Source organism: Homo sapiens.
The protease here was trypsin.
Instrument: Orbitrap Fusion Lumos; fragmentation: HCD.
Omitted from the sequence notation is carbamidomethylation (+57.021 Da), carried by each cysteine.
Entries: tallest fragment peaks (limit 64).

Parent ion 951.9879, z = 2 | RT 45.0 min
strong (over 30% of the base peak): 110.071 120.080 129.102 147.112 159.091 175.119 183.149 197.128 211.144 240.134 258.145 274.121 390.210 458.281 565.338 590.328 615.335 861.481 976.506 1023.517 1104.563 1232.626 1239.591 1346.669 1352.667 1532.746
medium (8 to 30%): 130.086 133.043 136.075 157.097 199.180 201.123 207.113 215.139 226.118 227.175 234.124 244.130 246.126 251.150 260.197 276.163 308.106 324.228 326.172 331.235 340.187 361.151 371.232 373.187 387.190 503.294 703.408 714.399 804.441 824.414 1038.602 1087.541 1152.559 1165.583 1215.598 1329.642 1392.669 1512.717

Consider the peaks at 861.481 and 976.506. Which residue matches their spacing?
Gap of 115.025 observed, consistent with residue mass 115.027 for aspartate (D).

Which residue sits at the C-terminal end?
Residue: arginine (R).

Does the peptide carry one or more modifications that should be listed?
No, none to report.

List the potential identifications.
GSLLWNQQDGTLSLSQR
Confidence: 0.99
Lower-ranked matches: none close

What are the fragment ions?
ion	m/z
imm. W	159.091
y1	175.119
b3-H2O	240.134
b3	258.145
b4	371.232
y3-NH3	373.187
int DGTL	387.190
y3	390.210
y4	503.294
y5	590.328
y6	703.408
y8	861.481
y9	976.506
y10-NH3	1087.541
y10	1104.563
y11-NH3	1215.598
y11	1232.626
y12-NH3	1329.642
y12	1346.669
y13	1532.746

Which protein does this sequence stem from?
ER membrane protein complex subunit 10 (EMC10, Q5UCC4), residues 72 to 88.